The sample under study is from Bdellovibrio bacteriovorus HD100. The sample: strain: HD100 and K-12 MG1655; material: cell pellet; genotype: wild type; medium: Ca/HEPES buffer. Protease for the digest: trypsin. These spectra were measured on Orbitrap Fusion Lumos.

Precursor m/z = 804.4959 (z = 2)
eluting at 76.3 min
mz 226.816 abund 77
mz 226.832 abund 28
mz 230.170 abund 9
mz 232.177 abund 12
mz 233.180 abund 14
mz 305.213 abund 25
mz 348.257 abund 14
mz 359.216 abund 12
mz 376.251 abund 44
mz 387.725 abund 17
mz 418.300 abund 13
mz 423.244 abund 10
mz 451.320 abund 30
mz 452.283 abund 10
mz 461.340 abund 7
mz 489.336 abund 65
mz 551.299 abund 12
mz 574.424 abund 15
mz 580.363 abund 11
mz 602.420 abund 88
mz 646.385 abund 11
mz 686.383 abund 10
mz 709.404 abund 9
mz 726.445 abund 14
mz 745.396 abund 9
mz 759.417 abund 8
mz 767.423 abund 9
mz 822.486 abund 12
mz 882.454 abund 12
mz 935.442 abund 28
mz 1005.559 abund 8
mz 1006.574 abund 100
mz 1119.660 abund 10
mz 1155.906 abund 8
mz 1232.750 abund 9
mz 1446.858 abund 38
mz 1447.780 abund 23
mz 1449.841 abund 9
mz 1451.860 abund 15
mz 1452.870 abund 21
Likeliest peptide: (tmtpro)-ALLPSLEEK(tmtpro)
ID confidence: very high, 99%
Monoisotopic mass: 1606.9791 Da; Precursor error: -1.2 ppm; Matched intensity: 50%; Backbone bonds with an ion: 7 of 8; Source protein: Probable cytosol aminopeptidase (pepA, Q6MH10); Species: Bdellovibrio bacteriovorus; Measured neutral mass: 1606.977 Da
Explained peaks:
y6 1006.574
b3 602.420
b2 489.336
b1 376.251
y1 451.320
intact tag 305.213
a3 574.424
a1 348.257
y4 822.486
y2 580.363
y7 1119.660
y3 709.404
y8 1232.750
a2 461.340